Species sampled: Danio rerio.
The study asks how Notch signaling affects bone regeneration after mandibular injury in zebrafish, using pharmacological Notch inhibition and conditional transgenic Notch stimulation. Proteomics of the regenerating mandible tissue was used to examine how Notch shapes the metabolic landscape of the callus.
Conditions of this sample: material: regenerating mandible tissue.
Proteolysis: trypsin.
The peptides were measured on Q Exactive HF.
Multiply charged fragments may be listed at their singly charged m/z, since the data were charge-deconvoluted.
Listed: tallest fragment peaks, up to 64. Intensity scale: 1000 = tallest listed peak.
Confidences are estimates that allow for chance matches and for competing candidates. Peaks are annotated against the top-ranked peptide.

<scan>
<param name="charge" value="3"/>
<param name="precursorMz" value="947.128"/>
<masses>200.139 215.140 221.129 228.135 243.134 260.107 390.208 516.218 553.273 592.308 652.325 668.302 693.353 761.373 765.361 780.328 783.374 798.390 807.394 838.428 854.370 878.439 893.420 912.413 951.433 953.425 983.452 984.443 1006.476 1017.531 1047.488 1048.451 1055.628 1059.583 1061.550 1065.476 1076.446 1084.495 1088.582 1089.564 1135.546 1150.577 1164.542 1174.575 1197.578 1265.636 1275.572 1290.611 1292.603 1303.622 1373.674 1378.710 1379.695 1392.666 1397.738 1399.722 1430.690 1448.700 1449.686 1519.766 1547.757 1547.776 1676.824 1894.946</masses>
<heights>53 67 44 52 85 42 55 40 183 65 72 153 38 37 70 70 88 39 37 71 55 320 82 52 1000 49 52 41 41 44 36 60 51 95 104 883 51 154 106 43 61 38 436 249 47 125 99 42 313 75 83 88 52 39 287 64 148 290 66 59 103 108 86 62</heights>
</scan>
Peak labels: a3 (228.135), y3 (390.208), y4 (553.273), y5 (668.302), b7 (765.361), b16++ (838.428), y6 (854.370), b8 (878.439), y7 (951.433), y8-NH3 (1048.451), y8 (1065.476), b10 (1088.582), b21-NH3++ (1135.546), y9 (1164.542), y10-NH3 (1275.572), y10 (1292.603), b13-H2O (1373.674), b14-H2O (1430.690), b14 (1448.700), b15 (1547.776)
Sequence: APSDLSH(+57.02)LPISDTGVQVNPWDYSQR (0.35); (+57.02)-APSDLSHLPISDTGVQVNPWDYSQR (0.20); APSD(+57.02)LSHLPISDTGVQVNPWDYSQR (0.15)
Too few site-determining ions to place the modification firmly.